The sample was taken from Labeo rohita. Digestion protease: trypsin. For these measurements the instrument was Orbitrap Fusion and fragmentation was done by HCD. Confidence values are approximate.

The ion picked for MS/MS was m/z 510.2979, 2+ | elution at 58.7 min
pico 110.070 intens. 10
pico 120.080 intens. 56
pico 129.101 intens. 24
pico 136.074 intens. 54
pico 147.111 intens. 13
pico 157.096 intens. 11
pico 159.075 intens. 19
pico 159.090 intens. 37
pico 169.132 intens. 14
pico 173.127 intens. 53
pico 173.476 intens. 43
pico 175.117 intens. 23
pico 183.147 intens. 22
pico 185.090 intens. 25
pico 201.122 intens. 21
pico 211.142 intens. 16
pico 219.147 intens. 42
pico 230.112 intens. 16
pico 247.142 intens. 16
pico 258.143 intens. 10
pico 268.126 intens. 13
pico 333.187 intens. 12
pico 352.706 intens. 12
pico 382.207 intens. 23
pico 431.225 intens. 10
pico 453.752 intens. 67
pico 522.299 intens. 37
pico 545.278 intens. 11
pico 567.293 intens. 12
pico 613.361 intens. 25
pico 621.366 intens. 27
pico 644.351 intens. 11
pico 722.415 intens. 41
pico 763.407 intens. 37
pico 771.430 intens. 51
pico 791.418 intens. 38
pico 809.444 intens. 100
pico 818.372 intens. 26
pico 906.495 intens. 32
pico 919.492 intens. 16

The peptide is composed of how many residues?
Its length is 9 residues.

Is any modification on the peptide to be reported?
No, there is none to report.

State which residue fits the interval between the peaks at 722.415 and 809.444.
The interval measures 87.029 and matches serine (S), residue mass 87.032.

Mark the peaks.
120.08 = imm(F) | 175.12 = y1 | 183.15 = a2 | 211.14 = b2 | 352.71 = y6-H2O++ | 453.75 = y8++ | 522.30 = y4 | 621.37 = y5 | 722.42 = y6 | 809.44 = y7 | 906.50 = y8

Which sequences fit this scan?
{"LPSTVTVFR": "99%"}

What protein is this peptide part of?
Vascular cell adhesion 1-like protein (ROHU_023268, A0A498MQV4), residues 278 to 286 (not unique: other genes encoding it, 2).

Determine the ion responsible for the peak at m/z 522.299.
That peak, m/z 522.299, is y4: the last 4 residues (TVFR), charge 1+.